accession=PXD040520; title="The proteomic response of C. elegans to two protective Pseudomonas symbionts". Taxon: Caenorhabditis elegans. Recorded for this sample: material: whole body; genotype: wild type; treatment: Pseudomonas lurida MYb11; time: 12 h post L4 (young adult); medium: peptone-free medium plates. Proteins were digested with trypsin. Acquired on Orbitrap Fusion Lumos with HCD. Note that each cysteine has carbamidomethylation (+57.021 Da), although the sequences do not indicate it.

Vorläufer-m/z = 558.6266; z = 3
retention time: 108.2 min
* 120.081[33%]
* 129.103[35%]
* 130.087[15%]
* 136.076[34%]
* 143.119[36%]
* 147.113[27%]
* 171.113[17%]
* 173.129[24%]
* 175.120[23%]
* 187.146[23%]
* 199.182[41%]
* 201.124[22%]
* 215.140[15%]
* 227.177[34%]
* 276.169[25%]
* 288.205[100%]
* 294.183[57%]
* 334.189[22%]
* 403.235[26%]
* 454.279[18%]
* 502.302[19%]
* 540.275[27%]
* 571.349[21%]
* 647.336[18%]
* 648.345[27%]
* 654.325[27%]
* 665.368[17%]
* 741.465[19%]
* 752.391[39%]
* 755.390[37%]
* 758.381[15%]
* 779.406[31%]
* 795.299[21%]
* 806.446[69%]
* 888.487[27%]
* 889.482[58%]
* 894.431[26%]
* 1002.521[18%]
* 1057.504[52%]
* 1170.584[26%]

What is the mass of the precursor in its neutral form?
Evaluating 3 × (m/z − 1.00728) gives 1672.858 Da.

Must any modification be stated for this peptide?
Yes. Modification entry: deamidation on N8.

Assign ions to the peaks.
175.120 is y1 +R | 288.205 is y2 +I | 403.235 is y3 +D | 502.302 is y4 +V | 665.368 is y5 +Y | 779.406 is y6 +N | 894.431 is y7 +N(deam) | 1057.504 is y8 +Y | 1170.584 is y9 +L | 654.325 is y10 2+ +H | 752.391 is y12 2+ +PV | 171.113 is b2 +VA | 648.345 is y5-NH3 | 143.119 is a2 | 334.189 is internal-PVH | 136.076 is imm. Y

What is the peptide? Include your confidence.
VAPVHLYN(deam)NYVDIR
Confidence in the match: strong, 95%

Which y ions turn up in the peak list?
y1, y2, y3, y4, y5, y6, y7, y8, y9, y10 and y12.

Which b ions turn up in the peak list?
b2.